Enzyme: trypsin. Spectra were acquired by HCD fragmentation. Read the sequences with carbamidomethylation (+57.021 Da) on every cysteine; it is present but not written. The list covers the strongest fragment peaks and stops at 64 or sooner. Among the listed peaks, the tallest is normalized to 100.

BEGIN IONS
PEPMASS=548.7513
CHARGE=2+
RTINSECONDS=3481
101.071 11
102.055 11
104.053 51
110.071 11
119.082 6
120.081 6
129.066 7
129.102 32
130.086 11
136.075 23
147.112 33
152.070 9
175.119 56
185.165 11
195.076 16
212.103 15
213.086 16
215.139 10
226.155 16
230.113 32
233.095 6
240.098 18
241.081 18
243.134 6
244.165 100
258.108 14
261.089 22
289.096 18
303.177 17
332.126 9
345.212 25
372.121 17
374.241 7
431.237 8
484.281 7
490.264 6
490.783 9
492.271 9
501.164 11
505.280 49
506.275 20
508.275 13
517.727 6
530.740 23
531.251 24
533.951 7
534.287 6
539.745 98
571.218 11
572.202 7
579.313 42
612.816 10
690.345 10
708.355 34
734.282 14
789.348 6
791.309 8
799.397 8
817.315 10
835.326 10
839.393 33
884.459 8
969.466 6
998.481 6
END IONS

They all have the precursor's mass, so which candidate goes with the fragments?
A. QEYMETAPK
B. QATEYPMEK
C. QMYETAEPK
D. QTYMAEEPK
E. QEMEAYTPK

Pick E, QEMEAYTPK. Matching b and y ions: 4 for A, 1 for B, 2 for C, 3 for D and 8 for E.

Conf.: 99%
Peak labels: a1+ 101.071 | Imm-E 102.055 | Imm-M 104.053 | y1-H2O+ 129.102 | y1-NH3+ 130.086 | Imm-Y 136.075 | y1+ 147.112 | y2-H2O+ 226.155 | a2+ 230.113 | int(EM-CO) 233.095 | b2-H2O+ 240.098 | b2-NH3+ 241.081 | y2+ 244.165 | b2+ 258.108 | int(EM) 261.089 | int(MEA) 332.126 | y3+ 345.212 | b3-NH3+ 372.121 | y4-H2O+ 490.264 | b4-NH3+ 501.164 | y4+ 508.275 | parent-H2O++ 539.745 | b5-H2O+ 571.218 | b5-NH3+ 572.202 | y5+ 579.313 | y6-H2O+ 690.345 | y6+ 708.355 | b6-H2O+ 734.282 | b7-H2O+ 835.326 | y7+ 839.393